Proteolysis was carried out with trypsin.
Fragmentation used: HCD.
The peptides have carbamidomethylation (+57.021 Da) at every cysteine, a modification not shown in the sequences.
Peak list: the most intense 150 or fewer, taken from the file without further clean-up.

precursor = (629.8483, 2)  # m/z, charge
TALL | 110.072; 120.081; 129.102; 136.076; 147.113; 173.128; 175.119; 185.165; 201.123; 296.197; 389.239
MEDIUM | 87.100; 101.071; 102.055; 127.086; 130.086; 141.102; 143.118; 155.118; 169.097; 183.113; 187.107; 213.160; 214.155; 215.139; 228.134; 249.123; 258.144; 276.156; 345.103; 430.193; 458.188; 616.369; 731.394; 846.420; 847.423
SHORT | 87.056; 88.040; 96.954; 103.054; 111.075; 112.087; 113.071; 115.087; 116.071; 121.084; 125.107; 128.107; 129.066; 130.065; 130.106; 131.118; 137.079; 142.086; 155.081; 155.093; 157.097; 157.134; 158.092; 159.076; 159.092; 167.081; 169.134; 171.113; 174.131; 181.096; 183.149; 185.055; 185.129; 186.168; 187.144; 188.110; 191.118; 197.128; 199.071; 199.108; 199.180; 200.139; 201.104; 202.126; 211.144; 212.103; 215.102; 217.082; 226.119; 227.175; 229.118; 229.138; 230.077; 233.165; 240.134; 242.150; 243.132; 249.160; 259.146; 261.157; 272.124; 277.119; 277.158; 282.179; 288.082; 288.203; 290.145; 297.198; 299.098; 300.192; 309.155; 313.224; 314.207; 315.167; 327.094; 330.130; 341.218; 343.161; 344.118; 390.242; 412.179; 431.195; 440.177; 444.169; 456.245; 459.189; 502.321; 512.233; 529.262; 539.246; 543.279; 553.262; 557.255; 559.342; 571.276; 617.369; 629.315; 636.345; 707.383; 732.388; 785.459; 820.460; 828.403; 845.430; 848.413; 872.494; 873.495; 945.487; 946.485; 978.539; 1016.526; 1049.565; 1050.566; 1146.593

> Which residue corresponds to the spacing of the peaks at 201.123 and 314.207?
With a residue mass of 113.084, leucine or isoleucine (L/I) matches the gap of 113.084.

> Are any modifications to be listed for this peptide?
Yes. Reportable: deamidation on N5.

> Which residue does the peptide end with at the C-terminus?
Lysine, written K.

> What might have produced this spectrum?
{"LSLVN(+0.98)DGGIIEK": "99%"}

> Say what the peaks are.
147.11 -> y1; 276.16 -> y2; 389.24 -> y3; 502.32 -> y4; 559.34 -> y5; 616.37 -> y6; 731.39 -> y7; 846.42 -> y8; 945.49 -> y9; 201.12 -> b2; 314.21 -> b3; 129.10 -> y1-H2O; 130.09 -> y1-NH3; 258.14 -> y2-H2O; 828.40 -> y8-H2O; 183.11 -> b2-H2O; 296.20 -> b3-H2O; 173.13 -> a2; 228.13 -> int. GGI; 230.08 -> int. DGG; 282.18 -> int. SLV-H2O; 288.08 -> int. N(+0.98)DG; 300.19 -> int. SLV; 330.13 -> int. VN(+0.98)D; 341.22 -> int. GGII; 343.16 -> int. DGGI; 345.10 -> int. N(+0.98)DGG; 88.04 -> D immonium; 102.06 -> E immonium; 130.11 -> y1-H2O M+1; 174.13 -> a2 M+1; 202.13 -> b2 M+1; 229.14 -> int. GGI M+1; 259.15 -> y2-H2O M+1; 277.16 -> y2 M+1; 297.20 -> b3-H2O M+1; 390.24 -> y3 M+1; 617.37 -> y6 M+1; 847.42 -> y8 M+1; 946.49 -> y9 M+1

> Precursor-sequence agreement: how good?
The deviation from the calculated m/z of 629.8481 is +0.3 ppm.